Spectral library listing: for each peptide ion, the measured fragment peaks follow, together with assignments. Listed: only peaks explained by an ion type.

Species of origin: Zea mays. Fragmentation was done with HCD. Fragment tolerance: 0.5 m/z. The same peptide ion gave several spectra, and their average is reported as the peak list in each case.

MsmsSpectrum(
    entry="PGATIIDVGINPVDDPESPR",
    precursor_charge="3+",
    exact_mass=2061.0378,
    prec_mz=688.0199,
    data=[
    (175.2, 282, "y1"),
    (226.2, 138, "b3"),
    (272.2, 189, "y2"),
    (327.3, 118, "b4"),
    (359.3, 148, "y3"),
    (422.4, 182, "b5-H2O"),
    (440.3, 142, "b5"),
    (553.5, 179, "b6"),
    (585.4, 1000, "y5"),
    (586.4, 286, "y5+i"),
    (668.5, 290, "b7"),
    (669.6, 135, "b7+i"),
    (682.0, 141, "b14^2"),
    (700.5, 223, "y6"),
    (806.6, 180, "b9-H2O"),
    (807.6, 109, "b9-H2O+i"),
    (815.5, 509, "y7"),
    (816.5, 167, "y7+i"),
    (824.6, 178, "b9"),
    (825.5, 121, "b9+i"),
    (914.6, 223, "y8"),
    (1011.5, 531, "y9"),
    (1012.6, 231, "y9+i"),
    (1051.6, 112, "b11"),
    (1125.6, 137, "y10"),
    (1148.7, 394, "b12")
]
)
Confidence in the match: near certain, 99%

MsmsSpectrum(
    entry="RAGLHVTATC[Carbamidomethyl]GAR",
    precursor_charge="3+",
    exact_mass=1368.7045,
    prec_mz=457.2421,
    data=[
    (211.1, 31, "b2-NH3"),
    (268.2, 722, "b5^2 or b3-NH3"),
    (398.3, 980, "b4"),
    (399.3, 292, "b4+i"),
    (446.2, 85, "y4-NH3"),
    (463.3, 132, "y4"),
    (464.4, 35, "y4+i"),
    (507.4, 249, "a5"),
    (535.4, 791, "b5"),
    (564.4, 233, "y5"),
    (565.3, 44, "y5+i"),
    (635.4, 436, "y6"),
    (718.4, 85, "y7-H2O or b7-NH3"),
    (736.4, 1000, "y7"),
    (737.4, 256, "y7+i"),
    (817.5, 41, "y8-H2O"),
    (835.5, 230, "y8"),
    (836.5, 66, "y8+i")
]
)
Confidence in the match: near certain, 99%

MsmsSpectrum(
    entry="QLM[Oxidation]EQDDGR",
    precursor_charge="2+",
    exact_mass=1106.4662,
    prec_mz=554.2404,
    data=[
    (158.0, 132, "y1-NH3"),
    (175.2, 188, "y1"),
    (214.1, 392, "a2"),
    (224.1, 238, "b2-H2O"),
    (232.1, 1000, "y2"),
    (347.1, 437, "y3"),
    (371.1, 202, "b3-H2O"),
    (372.0, 524, "b3-NH3"),
    (372.8, 147, "b3-NH3+i"),
    (462.0, 529, "y4"),
    (545.3, 879, "p-H2O^2"),
    (590.2, 385, "y5"),
    (591.3, 121, "y5+i"),
    (719.3, 816, "y6"),
    (720.2, 248, "y6+i"),
    (866.2, 288, "y7"),
    (867.2, 178, "y7+i")
]
)
Confidence in the match: near certain, 99%

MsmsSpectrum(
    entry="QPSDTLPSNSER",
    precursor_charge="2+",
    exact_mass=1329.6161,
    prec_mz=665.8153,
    data=[
    (175.2, 92, "y1"),
    (208.1, 135, "b2-H2O"),
    (286.1, 114, "y2-H2O"),
    (296.2, 22, "b3-NH3"),
    (304.2, 74, "y2"),
    (345.2, 28, "y6^2"),
    (410.2, 54, "b4-H2O"),
    (512.3, 193, "b5-NH3"),
    (513.3, 35, "b5-NH3+i"),
    (592.4, 47, "y5"),
    (593.4, 10, "y5+i"),
    (624.4, 37, "b6-H2O"),
    (625.5, 15, "b6-H2O+i"),
    (657.1, 1000, "p-H2O^2"),
    (671.4, 31, "y6-H2O"),
    (672.4, 61, "y6-NH3"),
    (673.5, 10, "y6-NH3+i"),
    (689.5, 928, "y6"),
    (690.4, 188, "y6+i"),
    (802.5, 130, "y7"),
    (803.5, 34, "y7+i"),
    (903.5, 132, "y8"),
    (904.6, 40, "y8+i"),
    (1018.6, 33, "y9"),
    (1105.6, 158, "y10"),
    (1106.6, 55, "y10+i")
]
)
Confidence in the match: near certain, 99%

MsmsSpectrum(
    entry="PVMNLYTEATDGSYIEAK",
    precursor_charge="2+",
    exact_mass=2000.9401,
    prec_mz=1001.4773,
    data=[
    (147.2, 199, "y1"),
    (200.1, 209, "y2-H2O"),
    (329.2, 361, "y3-H2O"),
    (442.3, 1000, "b4"),
    (460.4, 419, "y4"),
    (555.3, 714, "b5"),
    (623.4, 311, "y5"),
    (767.5, 798, "y7"),
    (882.6, 539, "y8"),
    (883.5, 192, "y8+i"),
    (983.6, 558, "y9"),
    (1054.6, 575, "y10"),
    (1165.6, 180, "y11-H2O"),
    (1183.6, 384, "y11"),
    (1284.7, 935, "y12"),
    (1285.7, 610, "y12+i"),
    (1447.8, 958, "y13"),
    (1448.7, 502, "y13+i"),
    (1674.9, 170, "y15")
]
)
Confidence in the match: near certain, 99%

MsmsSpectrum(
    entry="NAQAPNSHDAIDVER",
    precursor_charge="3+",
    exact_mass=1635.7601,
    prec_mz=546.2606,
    data=[
    (158.1, 400, "a2"),
    (175.2, 225, "y1"),
    (186.2, 169, "b2"),
    (287.3, 36, "y2-NH3"),
    (296.2, 35, "b3-H2O"),
    (297.2, 100, "b3-NH3"),
    (304.3, 62, "y2"),
    (314.2, 161, "b3"),
    (385.3, 36, "b4"),
    (403.3, 350, "y3"),
    (404.3, 52, "y3+i"),
    (477.9, 136, "y8^2"),
    (518.4, 206, "y4"),
    (519.4, 40, "y4+i"),
    (521.5, 146, "y9^2"),
    (578.5, 147, "y10^2"),
    (618.1, 179, "b12^2 or y11-H2O^2"),
    (627.0, 1000, "y11^2"),
    (631.5, 167, "y5"),
    (632.5, 45, "y5+i"),
    (653.6, 124, "y12-H2O^2"),
    (662.6, 523, "y12^2"),
    (667.6, 140, "b13^2"),
    (702.5, 381, "y6"),
    (703.5, 94, "y6+i"),
    (762.1, 36, "y14^2"),
    (817.5, 497, "y7"),
    (818.5, 129, "y7+i"),
    (954.6, 204, "y8"),
    (955.5, 73, "y8+i"),
    (1041.6, 212, "y9"),
    (1042.6, 70, "y9+i"),
    (1155.7, 100, "y10"),
    (1156.6, 46, "y10+i"),
    (1252.7, 195, "y11"),
    (1253.7, 78, "y11+i"),
    (1333.7, 123, "b13"),
    (1334.8, 48, "b13+i")
]
)
Confidence in the match: near certain, 99%